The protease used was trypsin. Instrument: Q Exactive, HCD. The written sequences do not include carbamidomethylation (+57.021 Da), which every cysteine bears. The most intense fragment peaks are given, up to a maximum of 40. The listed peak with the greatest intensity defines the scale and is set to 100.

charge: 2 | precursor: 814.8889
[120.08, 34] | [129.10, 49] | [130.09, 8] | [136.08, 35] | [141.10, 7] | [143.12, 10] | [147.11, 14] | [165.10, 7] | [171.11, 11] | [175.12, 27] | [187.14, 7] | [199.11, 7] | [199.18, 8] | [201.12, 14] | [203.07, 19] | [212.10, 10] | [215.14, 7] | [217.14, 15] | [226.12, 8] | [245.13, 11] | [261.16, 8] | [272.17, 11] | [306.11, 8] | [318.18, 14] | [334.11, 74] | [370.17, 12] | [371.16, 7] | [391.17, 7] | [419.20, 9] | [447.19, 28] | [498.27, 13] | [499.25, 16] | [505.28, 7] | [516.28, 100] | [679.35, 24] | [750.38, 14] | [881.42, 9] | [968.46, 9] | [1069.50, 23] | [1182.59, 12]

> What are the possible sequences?
SDMLITSMAYPTGNK
Match probability: 0.99

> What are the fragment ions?
147.11 y1, 261.16 y2, 318.18 y3, 516.28 y5, 679.35 y6, 750.38 y7, 881.42 y8, 968.46 y9, 1069.50 y10, 1182.59 y11, 203.07 b2, 334.11 b3, 447.19 b4, 129.10 y1-H2O, 130.09 y1-NH3, 498.27 y5-H2O, 499.25 y5-NH3, 306.11 a3, 419.20 a4, 171.11 int(PT-CO), 187.14 int(IT-CO), 199.11 int(PT), 215.14 int(IT), 217.14 int(ML-CO), 245.13 int(ML), 370.17 int(PTGN), 391.17 int(TSMA), 136.08 immonium Y

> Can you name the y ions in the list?
y1, y2, y3, y5, y6, y7, y8, y9, y10 and y11.